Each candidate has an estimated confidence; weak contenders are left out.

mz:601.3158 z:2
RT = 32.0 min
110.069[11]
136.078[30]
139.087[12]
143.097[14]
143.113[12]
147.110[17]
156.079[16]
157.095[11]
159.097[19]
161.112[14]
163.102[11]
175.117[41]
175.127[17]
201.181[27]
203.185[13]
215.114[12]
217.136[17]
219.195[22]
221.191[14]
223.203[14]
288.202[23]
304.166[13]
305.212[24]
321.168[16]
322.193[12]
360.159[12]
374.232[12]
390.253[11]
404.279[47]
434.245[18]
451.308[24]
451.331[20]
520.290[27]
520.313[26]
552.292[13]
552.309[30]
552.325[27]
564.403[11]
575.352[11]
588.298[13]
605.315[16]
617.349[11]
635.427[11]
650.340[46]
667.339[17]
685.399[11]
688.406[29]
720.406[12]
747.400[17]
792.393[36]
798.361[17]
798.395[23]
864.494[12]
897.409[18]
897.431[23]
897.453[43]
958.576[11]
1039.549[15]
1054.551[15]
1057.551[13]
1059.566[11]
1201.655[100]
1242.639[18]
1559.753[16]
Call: (itraq8)-VMTM(ox)MIR
Est. probability: 0.45
Alternative assignments: (itraq8)-VMDLTYR (0.15)
More than one sequence is compatible with the scan.
Labelled peaks (first sequence): {"y1": 175.117, "y2": 288.202, "tag ion": 305.212, "b1": 404.279, "y6": 798.361}

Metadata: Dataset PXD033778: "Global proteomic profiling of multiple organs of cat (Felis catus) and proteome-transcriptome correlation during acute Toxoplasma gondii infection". Sample source (organism): Felis catus. Enzymatic digestion was performed using trypsin. The measurements were made on TripleTOF 5600.